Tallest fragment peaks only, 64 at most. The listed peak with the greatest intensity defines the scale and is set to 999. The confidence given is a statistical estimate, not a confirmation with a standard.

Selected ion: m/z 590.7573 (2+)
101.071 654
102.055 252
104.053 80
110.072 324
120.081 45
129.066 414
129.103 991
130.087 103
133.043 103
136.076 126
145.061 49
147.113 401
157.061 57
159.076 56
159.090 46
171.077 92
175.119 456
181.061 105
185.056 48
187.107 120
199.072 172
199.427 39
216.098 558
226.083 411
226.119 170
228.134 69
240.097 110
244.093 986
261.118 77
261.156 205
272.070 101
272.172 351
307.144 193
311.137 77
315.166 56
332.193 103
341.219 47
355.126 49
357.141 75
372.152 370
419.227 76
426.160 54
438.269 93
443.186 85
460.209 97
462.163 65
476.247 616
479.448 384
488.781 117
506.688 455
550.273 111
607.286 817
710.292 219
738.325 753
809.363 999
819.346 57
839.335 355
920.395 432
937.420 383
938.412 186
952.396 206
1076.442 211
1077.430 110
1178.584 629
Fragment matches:
y1 147.113
y2 261.156
y3 332.193
y4 419.227
y5 476.247
y6 607.286
y7 738.325
y8 809.363
y9 937.420
b2 244.093
b3 372.152
b4 443.186
y1-H2O 129.103
y1-NH3 130.087
y3-NH3 315.166
y9-NH3 920.395
y9-H2O^2+ 460.209
b2-H2O 226.083
b3-NH3 355.126
b4-NH3 426.160
a2 216.098
GS internal 145.061
SA internal 159.076
Q immonium 101.071
E immonium 102.055
M immonium 104.053
Possible identities:
1) NEQAMMGSANK: 0.99
Molecular formula: C45H77N15O18S2; Error: -1.0 ppm; Explained intensity: 59%; Bond coverage: 9 of 10; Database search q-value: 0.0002; Protein: Actin A (P12432); Location: 41-51; Residues whose order the peaks leave open: N1-E2

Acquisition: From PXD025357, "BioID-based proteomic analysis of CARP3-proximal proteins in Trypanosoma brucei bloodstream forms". Organism(s): Trypanosoma brucei. Enzyme used for proteolysis: trypsin. Recorded on Q Exactive. Multiply charged fragments may be listed at their singly charged m/z, since the data were charge-deconvoluted.